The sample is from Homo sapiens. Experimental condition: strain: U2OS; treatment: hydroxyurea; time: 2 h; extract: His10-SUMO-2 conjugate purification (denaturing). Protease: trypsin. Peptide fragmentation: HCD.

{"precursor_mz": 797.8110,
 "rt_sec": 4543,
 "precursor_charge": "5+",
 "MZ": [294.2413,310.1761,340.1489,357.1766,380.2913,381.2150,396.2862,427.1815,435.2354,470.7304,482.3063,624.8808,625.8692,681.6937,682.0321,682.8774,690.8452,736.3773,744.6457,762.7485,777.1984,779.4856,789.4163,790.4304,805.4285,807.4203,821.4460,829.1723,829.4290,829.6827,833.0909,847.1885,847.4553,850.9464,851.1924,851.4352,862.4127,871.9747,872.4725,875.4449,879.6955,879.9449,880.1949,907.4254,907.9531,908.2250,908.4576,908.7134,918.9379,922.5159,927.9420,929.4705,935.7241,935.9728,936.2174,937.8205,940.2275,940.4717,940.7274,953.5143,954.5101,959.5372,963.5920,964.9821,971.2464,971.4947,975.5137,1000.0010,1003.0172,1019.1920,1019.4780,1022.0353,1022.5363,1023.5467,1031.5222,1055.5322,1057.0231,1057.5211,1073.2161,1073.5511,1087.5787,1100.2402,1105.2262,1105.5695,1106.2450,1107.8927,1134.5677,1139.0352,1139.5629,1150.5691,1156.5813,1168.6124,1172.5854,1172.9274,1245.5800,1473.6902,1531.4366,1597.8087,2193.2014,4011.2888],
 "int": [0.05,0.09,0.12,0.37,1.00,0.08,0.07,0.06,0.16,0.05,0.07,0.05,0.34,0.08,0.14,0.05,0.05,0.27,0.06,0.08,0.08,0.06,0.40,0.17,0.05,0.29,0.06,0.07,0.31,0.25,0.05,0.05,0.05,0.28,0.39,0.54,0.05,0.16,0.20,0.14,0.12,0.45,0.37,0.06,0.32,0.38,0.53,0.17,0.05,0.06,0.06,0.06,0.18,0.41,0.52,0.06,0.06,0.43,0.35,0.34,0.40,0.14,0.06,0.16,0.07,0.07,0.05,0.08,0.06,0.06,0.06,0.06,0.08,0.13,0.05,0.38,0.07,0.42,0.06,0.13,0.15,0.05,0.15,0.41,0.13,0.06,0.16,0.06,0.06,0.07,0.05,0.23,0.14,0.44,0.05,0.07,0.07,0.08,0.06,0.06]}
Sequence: NIEIDSPYEISRAPDELHYTYLDTFGRPVIVAYK
Conf.: high, 90%
Calculated monoisotopic mass: 3983.9945 Da; Precursor error: +6.0 ppm; Share of listed intensity explained: 20%; Protein match: Dolichyl-diphosphooligosaccharide--protein glycosyltransferase subunit 1 (RPN1, P04843); Taxon: Homo sapiens; Neutral mass: 3984.019 Da
Peak assignments:
  310.1761 y2
  381.2150 y3
  625.8692 y11²⁺
  821.4460 y14²⁺
  871.9747 y15²⁺
  953.5143 y16²⁺
  1022.0353 y17²⁺
  681.6937 y17³⁺
  833.0909 y21³⁺
  937.8205 y24³⁺
  975.5137 y25³⁺
  1105.2262 y28³⁺
  1172.5854 y30³⁺
  357.1766 b3
  340.1489 b3-NH3
  1245.5800 b21-NH3²⁺
  682.0321 y17³⁺ isotope
  872.4725 y15²⁺ isotope
  1022.5363 y17²⁺ isotope
  1105.5695 y28³⁺ isotope
  1172.9274 y30³⁺ isotope